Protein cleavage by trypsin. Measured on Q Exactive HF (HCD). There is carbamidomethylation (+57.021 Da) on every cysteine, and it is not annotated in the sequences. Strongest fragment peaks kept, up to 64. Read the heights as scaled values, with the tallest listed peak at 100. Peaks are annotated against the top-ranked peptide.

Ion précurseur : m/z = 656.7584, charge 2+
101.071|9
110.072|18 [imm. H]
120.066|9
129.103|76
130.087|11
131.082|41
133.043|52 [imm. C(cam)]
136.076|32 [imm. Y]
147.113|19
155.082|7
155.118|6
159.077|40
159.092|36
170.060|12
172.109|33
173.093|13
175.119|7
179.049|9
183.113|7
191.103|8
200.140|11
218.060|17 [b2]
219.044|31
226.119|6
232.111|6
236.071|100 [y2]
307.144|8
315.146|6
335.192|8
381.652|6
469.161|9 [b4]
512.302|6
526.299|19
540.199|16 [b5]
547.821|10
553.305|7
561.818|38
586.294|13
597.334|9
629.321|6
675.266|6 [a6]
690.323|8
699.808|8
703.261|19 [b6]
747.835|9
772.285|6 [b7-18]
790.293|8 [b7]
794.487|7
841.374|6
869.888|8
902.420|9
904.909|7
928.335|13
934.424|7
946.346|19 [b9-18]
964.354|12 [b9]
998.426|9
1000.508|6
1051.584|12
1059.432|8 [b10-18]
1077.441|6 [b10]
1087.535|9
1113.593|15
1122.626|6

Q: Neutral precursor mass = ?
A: The m/z less the proton mass (1.00728), all multiplied by 2, is 1311.502 Da.

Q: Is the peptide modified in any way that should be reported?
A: The answer is no.

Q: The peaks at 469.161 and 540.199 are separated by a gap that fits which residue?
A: The interval measures 71.038 and matches alanine (A), residue mass 71.037.

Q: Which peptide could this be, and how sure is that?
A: GCHNAYSSSICG
Confidence: 0.99
Other contenders: none in contention

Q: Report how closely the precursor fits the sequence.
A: The calculated m/z is 656.7559, so the error is +3.8 ppm.

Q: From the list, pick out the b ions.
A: b2, b4, b5, b6, b7, b9 and b10.

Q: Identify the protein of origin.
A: U-actitoxin-Avd8d-like (LOC116289063, A0A6P8H612, Actinia tenebrosa), residues 40 to 51.

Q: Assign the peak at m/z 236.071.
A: The annotation at m/z 236.071 is y2, which stands for the last 2 residues (CG), charge 1+.